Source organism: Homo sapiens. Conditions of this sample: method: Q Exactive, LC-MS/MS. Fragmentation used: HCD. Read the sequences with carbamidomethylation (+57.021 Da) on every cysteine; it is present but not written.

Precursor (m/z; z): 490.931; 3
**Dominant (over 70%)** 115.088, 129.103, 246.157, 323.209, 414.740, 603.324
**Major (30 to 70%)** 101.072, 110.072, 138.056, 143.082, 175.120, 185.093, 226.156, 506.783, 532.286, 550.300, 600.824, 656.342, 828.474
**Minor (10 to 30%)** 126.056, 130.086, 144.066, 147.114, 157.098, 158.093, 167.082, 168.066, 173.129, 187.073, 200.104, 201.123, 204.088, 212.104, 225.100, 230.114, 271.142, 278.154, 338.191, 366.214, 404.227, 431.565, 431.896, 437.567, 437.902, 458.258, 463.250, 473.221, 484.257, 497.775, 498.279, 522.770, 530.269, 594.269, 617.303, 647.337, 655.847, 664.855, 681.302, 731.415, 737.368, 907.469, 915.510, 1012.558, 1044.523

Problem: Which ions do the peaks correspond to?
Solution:
- 101.072: immonium Q
- 115.088: a2
- 143.082: b2
- 157.098: internal-SP-CO
- 158.093: y1-NH3
- 167.082: internal-SP-H2O
- 175.120: y1
- 185.093: internal-SP
- 200.104: internal-AQ
- 212.104: internal-QT-H2O
- 226.156: internal-PK
- 230.114: internal-QT
- 271.142: b3
- 366.214: y8++
- 404.227: y4
- 414.740: y9++
- 458.258: y10++
- 497.775: y11-H2O++
- 498.279: y11-H2O++ isotope
- 506.783: y11++
- 532.286: y6
- 550.300: y12++
- 600.824: y13++
- 603.324: y7
- 655.847: y14-H2O++
- 656.342: y14-NH3++
- 664.855: y14++
- 731.415: y8
- 828.474: y9
- 915.510: y10
- 1012.558: y11

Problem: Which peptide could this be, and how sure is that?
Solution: AAQTSPSPKAGAATGR 99%

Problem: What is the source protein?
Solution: ATP synthase F(1) complex subunit beta, mitochondrial (ATP5F1B, P06576), residues 47 to 62.

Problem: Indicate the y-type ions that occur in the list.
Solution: y1, y4, y6, y7, y8, y9, y10, y11, y12, y13 and y14.